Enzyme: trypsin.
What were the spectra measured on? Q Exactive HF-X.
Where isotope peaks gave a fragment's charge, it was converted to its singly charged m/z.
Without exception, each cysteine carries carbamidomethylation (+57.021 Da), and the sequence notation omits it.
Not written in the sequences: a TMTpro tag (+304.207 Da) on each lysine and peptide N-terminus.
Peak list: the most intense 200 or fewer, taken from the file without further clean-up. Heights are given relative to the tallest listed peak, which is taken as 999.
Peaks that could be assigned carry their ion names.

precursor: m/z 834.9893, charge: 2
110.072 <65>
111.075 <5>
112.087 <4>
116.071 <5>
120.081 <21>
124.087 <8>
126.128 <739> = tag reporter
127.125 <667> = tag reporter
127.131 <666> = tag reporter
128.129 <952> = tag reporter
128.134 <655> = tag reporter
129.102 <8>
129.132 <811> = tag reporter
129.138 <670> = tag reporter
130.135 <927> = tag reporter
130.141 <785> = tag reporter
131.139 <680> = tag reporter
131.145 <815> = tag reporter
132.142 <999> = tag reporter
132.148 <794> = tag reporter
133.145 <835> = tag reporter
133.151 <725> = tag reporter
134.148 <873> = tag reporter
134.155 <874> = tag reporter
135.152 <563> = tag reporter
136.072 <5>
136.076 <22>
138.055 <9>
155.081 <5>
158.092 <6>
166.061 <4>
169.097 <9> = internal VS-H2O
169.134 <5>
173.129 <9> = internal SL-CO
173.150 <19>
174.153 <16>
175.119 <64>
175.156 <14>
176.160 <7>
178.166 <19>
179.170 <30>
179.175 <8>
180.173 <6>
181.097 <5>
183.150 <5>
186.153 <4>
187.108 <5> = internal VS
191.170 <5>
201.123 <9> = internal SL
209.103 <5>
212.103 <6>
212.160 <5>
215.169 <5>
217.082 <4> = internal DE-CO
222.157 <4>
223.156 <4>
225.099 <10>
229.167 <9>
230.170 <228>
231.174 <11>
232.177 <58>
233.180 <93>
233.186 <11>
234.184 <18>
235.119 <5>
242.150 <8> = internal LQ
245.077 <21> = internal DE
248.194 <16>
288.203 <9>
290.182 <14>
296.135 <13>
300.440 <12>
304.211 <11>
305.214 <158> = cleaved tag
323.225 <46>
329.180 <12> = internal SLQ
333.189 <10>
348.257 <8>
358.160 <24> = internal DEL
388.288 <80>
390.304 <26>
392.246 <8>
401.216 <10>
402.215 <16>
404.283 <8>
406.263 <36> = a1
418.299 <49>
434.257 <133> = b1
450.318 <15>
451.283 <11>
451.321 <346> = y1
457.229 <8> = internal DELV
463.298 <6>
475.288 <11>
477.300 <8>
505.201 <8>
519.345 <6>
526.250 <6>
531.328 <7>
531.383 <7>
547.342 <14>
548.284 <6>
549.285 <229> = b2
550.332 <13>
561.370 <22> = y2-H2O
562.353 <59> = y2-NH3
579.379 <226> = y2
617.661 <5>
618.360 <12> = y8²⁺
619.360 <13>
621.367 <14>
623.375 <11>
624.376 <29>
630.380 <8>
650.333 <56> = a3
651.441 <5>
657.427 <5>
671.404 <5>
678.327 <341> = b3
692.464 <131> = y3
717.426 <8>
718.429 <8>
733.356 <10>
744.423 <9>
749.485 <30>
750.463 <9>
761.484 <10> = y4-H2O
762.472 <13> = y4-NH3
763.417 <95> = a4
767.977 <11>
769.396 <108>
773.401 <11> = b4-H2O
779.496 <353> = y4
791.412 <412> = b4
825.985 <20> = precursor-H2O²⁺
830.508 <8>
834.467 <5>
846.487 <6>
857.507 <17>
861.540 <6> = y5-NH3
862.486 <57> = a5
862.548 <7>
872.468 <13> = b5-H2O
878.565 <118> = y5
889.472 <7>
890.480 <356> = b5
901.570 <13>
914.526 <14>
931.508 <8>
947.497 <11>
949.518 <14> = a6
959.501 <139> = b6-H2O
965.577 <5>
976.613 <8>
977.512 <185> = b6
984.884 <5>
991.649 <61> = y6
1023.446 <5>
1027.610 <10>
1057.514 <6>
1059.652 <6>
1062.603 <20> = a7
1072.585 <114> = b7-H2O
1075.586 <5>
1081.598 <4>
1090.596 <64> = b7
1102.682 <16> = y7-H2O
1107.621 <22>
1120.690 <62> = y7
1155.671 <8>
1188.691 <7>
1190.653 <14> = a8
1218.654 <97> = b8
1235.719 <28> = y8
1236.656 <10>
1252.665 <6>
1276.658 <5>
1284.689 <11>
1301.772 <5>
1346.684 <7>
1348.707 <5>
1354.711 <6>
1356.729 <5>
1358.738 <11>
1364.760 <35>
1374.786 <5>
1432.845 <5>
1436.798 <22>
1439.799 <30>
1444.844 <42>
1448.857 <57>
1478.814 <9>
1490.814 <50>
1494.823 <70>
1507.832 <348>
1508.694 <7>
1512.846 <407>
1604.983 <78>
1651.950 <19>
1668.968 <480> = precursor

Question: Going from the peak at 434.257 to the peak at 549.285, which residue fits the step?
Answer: The separation is 115.028, consistent with aspartate (D) at residue mass 115.027.

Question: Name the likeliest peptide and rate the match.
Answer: EDELVSLQK
P(correct): 99%

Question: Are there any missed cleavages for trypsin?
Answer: There are none.

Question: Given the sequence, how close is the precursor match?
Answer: Calculated m/z 834.9868 implies an error of +3.0 ppm.

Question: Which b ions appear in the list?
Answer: b1, b2, b3, b4, b5, b6, b7 and b8.

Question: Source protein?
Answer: Tropomyosin alpha-1 chain (TPM1, P09493), residues 40 to 48.